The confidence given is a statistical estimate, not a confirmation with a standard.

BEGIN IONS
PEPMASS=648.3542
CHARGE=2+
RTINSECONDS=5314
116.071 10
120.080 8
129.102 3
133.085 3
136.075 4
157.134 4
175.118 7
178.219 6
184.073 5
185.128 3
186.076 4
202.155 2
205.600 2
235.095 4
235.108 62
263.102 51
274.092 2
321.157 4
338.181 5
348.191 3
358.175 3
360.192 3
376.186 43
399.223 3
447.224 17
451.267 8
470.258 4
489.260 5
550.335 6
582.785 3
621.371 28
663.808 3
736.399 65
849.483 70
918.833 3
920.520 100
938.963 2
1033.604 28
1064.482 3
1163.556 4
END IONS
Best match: DFLAIDAVIYR
Confidence: 0.99
Next best: none
Modified residues: none
Elemental formula: C61H94N14O17
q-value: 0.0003
Peak annotations: 920.520 y8, 849.483 y7, 736.399 y6, 235.108 a2, 263.102 b2, 376.186 b3, 1033.604 y9, 621.371 y5, 447.224 b4, 451.267 y3, 120.080 imm(F), 175.118 y1, 550.335 y4, 338.181 y2, 157.134 internal-LA-28, 136.075 imm(Y), 321.157 y2-17, 360.192 y6-17^2+, 358.175 b3-18, 399.223 internal-IDAV, 185.128 internal-LA, 348.191 a3

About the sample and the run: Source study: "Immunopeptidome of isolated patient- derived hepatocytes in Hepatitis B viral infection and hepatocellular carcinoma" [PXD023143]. The sample was sourced from Homo sapiens. Sample conditions: extract: HLA-I bound peptides (immunoprecipitation). Proteolytic digestion was not part of the sample preparation. Which instrument and fragmentation? Orbitrap Fusion Lumos and HCD.